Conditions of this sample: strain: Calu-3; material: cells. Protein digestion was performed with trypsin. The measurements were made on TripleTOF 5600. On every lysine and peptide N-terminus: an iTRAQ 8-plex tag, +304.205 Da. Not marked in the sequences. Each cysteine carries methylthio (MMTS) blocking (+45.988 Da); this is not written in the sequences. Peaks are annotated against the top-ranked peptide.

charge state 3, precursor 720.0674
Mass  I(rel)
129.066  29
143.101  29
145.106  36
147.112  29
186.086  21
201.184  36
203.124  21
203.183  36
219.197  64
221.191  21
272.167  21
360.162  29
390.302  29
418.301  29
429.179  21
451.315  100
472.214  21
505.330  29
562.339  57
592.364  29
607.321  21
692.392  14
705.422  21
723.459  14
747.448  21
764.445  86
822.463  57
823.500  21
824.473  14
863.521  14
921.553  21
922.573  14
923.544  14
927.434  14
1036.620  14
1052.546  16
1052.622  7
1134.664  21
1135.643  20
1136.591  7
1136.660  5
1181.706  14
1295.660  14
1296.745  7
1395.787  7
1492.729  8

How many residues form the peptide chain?
The peptide has 14 residues.

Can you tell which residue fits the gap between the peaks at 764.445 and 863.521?
Taking the difference yields 99.076, in agreement with valine (V), residue mass 99.068.

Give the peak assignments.
451.315: y1 +K, 764.445: y4 +GQQ, 863.521: y5 +V, 418.301: b1 +I, 505.330: b2 +S, 592.364: b3 +S, 822.463: b5 +MV, 921.553: b6 +V, 1295.660: b9 +MEN, 562.339: y2-NH3, 390.302: a1

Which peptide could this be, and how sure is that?
ISSMVVMENVGQQK
How sure: confident
Runners-up: none close